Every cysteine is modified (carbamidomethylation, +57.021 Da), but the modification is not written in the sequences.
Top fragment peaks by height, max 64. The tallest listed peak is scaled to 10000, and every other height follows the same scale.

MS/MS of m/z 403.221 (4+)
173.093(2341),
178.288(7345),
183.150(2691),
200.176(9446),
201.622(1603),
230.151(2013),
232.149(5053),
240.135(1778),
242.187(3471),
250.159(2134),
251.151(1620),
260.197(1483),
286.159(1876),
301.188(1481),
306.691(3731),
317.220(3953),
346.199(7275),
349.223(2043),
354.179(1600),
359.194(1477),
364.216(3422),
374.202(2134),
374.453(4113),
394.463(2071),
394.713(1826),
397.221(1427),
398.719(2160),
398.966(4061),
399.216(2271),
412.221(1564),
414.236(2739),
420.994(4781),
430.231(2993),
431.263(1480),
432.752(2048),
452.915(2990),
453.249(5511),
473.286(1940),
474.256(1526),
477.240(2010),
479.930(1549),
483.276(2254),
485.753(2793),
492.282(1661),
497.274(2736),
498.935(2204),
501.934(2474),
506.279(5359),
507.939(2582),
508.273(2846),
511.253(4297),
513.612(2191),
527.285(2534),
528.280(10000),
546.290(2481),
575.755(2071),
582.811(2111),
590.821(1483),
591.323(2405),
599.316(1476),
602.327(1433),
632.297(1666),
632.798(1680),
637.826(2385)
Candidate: ATKEPIKNEAN(-nh3)NGLK
Chance of being right: 0.65
Not ruled out: ATKEPIKNEANN(-nh3)GLK 0.10
Peaks accounted for (top candidate):
m/z 260.197: y2
m/z 317.220: y3
m/z 431.263: y4
m/z 528.280: y5
m/z 599.316: y6
m/z 485.753: y9²⁺
m/z 590.821: y11²⁺
m/z 479.930: y13³⁺
m/z 513.612: y14³⁺
m/z 173.093: b2
m/z 301.188: b3
m/z 430.231: b4
m/z 527.285: b5
m/z 506.279: b9²⁺
m/z 242.187: y2-H2O
m/z 414.236: y4-NH3
m/z 511.253: y5-NH3
m/z 477.240: y9-NH3²⁺
m/z 412.221: b4-H2O
m/z 432.752: b8-H2O²⁺
m/z 497.274: b9-H2O²⁺
m/z 398.719: precursor-H2O⁴⁺
m/z 398.966: precursor-NH3⁴⁺
m/z 359.194: internal TKE
m/z 399.216: precursor-NH3⁴⁺ M+1

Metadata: The sample analysed here came from Escherichia coli. Conditions of this sample: fraction: peptide SEC fraction 11. The digesting enzyme was trypsin. Instrument = Orbitrap Fusion Lumos; fragmentation = HCD.